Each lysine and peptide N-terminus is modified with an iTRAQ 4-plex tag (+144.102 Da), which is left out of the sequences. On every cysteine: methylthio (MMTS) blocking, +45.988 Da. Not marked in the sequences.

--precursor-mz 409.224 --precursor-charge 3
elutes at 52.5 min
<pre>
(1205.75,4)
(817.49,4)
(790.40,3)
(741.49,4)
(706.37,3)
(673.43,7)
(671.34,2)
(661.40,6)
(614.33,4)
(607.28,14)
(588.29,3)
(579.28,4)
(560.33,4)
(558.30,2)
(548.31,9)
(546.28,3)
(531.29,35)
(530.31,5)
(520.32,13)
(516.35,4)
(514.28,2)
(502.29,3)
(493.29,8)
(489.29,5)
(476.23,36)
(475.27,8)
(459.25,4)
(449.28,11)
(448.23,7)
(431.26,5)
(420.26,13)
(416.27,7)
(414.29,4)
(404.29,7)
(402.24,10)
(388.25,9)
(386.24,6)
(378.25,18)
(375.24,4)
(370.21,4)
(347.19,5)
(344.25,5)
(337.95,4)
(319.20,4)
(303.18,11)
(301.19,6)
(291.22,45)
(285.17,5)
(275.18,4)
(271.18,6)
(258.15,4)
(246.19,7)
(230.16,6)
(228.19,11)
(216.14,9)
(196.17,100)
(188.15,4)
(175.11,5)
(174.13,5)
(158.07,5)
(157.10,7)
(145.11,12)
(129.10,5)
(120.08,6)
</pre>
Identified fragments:
291.22  y1
378.25  y2
449.28  y3
520.32  y4
216.14  b1
347.19  b2
476.23  b3
607.28  b4
301.19  y5-H2O^2+
188.15  a1
448.23  a3
579.28  a4
145.11  tag ion
Peptide: AMEMVAASK
Probability correct: 0.99
PTMs: only the fixed ones | Molecular formula: C46[13C]6H92N12[15N]2O15S2 | Explained intensity: 32% | Bond coverage: 8 of 8 | Protein: ATP synthase gamma chain (atpG, B5ER43) | Residues: 23-31 | Measured neutral mass: 1224.650 Da | Residues the ladder does not order: none

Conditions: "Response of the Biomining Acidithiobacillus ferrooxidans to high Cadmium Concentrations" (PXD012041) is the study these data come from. The sample analysed here came from Acidithiobacillus ferrooxidans ATCC 53993. Recorded for this sample: strain: ATCC 53993; material: cells; itraq mix: control (114), adapted to 100 mM CdSO4 (115), 60 min shock in 75 mM CdSO4 (116). Proteolytic enzyme: trypsin. For these measurements the instrument was TripleTOF 5600.